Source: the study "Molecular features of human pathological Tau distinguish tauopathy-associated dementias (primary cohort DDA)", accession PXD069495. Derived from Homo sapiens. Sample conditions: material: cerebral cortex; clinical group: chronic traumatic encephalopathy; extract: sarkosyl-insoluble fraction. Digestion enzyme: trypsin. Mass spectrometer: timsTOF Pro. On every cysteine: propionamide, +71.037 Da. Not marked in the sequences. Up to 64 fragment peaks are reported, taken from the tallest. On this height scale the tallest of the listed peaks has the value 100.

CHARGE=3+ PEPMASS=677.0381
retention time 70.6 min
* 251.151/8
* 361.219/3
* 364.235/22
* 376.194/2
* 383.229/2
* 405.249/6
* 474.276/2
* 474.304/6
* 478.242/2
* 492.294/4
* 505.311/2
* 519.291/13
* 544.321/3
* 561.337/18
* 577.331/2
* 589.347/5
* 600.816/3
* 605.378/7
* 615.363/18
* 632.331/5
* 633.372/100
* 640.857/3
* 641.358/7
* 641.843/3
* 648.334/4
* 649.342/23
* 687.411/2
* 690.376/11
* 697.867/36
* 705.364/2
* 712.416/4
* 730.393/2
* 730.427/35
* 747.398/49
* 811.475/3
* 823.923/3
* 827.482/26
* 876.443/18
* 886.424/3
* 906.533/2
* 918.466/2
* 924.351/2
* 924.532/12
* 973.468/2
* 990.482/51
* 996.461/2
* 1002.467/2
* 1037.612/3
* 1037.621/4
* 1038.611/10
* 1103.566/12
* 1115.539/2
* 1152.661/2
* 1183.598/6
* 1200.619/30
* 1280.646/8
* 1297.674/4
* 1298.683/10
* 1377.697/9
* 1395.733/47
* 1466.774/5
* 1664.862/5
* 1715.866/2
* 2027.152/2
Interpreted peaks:
641.84,y13²⁺
690.38,y14²⁺ +P
747.40,b7
1200.62,b12
1297.67,b13 +P
811.48,y8-H2O
924.53,y9-H2O
361.22,b4-H2O
632.33,b6-H2O
Best hit: LPAPPCPDPGALPGLGRSSR 0.60